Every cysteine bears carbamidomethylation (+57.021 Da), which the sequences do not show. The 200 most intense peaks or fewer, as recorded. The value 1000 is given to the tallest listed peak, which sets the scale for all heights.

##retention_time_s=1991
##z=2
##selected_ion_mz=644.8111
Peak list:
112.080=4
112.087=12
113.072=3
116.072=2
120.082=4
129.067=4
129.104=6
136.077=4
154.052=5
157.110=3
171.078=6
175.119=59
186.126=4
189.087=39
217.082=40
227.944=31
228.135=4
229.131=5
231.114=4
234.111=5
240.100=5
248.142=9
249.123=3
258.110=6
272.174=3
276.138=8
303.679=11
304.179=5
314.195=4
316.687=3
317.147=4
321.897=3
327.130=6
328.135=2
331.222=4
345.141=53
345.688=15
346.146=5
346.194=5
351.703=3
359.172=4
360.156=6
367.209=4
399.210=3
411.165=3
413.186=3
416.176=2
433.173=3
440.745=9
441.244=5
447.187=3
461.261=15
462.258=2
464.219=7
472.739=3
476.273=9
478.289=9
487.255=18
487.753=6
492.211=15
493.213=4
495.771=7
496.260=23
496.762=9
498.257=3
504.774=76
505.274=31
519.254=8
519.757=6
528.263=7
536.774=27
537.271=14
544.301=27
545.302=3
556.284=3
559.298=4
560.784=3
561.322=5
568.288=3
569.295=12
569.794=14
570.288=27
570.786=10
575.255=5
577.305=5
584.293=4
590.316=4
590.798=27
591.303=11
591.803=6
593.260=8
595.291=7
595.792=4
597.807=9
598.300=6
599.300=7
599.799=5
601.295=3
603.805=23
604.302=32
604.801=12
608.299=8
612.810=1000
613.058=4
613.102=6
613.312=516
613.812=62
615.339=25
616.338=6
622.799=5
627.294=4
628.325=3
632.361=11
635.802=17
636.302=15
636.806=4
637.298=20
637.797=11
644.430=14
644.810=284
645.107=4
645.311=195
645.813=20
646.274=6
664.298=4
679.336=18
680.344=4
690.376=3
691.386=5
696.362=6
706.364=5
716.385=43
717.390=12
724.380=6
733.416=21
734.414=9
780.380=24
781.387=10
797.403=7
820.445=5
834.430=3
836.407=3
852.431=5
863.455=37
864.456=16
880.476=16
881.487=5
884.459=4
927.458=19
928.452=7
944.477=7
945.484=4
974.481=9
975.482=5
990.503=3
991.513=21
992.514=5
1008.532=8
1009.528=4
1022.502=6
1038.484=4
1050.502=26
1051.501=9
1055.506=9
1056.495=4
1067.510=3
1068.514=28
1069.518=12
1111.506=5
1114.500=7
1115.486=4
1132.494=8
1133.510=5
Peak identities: 175.119 y1 +R, 331.222 y2 +R, 478.289 y3 +F, 696.362 y5 +AM[+15.9949], 797.403 y6 +T, 399.210 y6^2+, 944.477 y7 +F, 472.739 y7^2+, 536.774 y8^2+ +Q, 601.295 y9^2+ +E, 217.082 b2 +SE, 345.141 b3 +Q, 492.211 b4 +F, 593.260 b5 +T, 664.298 b6 +A, 1114.500 b9 +M[+15.9949]FR, 157.110 y1-H2O, 314.195 y2-NH3, 461.261 y3-NH3, 608.299 y4-NH3, 632.361 y5-CH4SO, 679.336 y5-NH3, 733.416 y6-CH4SO, 780.380 y6-NH3, 367.209 y6-CH4SO^2+, 880.476 y7-CH4SO, 927.458 y7-NH3, 440.745 y7-CH4SO^2+, 1055.506 y8-NH3, 504.774 y8-CH4SO^2+, 528.263 y8-NH3^2+, 569.295 y9-CH4SO^2+, 327.130 b3-H2O, 1050.502 b9-CH4SO, 189.087 a2, 317.147 a3, 464.219 a4, 636.302 a6, 612.810 precursor-CH4SO^2+, 635.802 precursor-H2O^2+, 644.810 precursor^2+, 112.087 imm(R-NH3), 120.082 imm(F), 328.135 b3-H2O 13C, 346.146 b3 13C, 441.244 y7-CH4SO^2+ 13C, 493.213 b4 13C, 505.274 y8-CH4SO^2+ 13C, 537.271 y8^2+ 13C, 569.794 y9-CH4SO^2+ 13C, 613.312 precursor-CH4SO^2+ 13C, 613.812 precursor-CH4SO^2+ 13C2, 645.311 precursor^2+ 13C, 645.813 precursor^2+ 13C2, 680.344 y5-NH3 13C, 734.414 y6-CH4SO 13C, 781.387 y6-NH3 13C, 881.487 y7-CH4SO 13C, 945.484 y7 13C, 1051.501 b9-CH4SO 13C
Proposed peptide: SEQFTAM[+15.9949]FRR
Reliability: 0.80
Observed mass: 1287.608 Da

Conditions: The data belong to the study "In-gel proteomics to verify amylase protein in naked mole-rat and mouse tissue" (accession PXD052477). Organisms in this study: Mus musculus and Heterocephalus glaber. The sample: extract: in-gel tryptic digest. The protease used was trypsin. Tandem mass spectra were obtained on Orbitrap Exploris 480 by means of HCD fragmentation.